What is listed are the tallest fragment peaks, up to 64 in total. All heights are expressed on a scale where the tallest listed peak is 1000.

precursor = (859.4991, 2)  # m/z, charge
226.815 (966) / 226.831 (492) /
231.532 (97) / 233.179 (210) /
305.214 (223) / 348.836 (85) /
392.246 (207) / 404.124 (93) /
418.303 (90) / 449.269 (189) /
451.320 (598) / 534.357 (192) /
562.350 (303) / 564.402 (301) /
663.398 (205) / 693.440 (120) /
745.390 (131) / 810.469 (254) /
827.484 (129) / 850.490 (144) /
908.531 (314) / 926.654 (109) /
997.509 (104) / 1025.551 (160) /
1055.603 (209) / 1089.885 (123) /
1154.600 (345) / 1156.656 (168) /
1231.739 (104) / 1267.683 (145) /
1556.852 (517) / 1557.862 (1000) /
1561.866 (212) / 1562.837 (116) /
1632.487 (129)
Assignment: (+304.21)-SGITFSQELK(+304.21)
Match probability: 0.99
Modifications: a TMTpro tag on the N-terminus and a TMTpro tag on K10; Monoisotopic mass: 1716.9907 Da; Mass error: -4.1 ppm; Intensity explained: 46%; Bond coverage: 8 of 9; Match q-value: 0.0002; Residues whose order the peaks leave open: S6-Q7
Peak identities: {"451.320": "y1+", "1154.600": "b8+", "908.531": "y5+", "562.350": "b3+", "564.402": "y2+", "810.469": "b5+", "305.214": "cleaved tag", "1055.603": "y6+", "392.246": "b1+", "663.398": "b4+", "534.357": "a3+", "449.269": "b2+", "1156.656": "y7+", "1025.551": "b7+", "1267.683": "b9+", "850.490": "parent-H2O++", "693.440": "y3+"}

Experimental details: Protease: trypsin. Acquisition instrument: Orbitrap Fusion Lumos.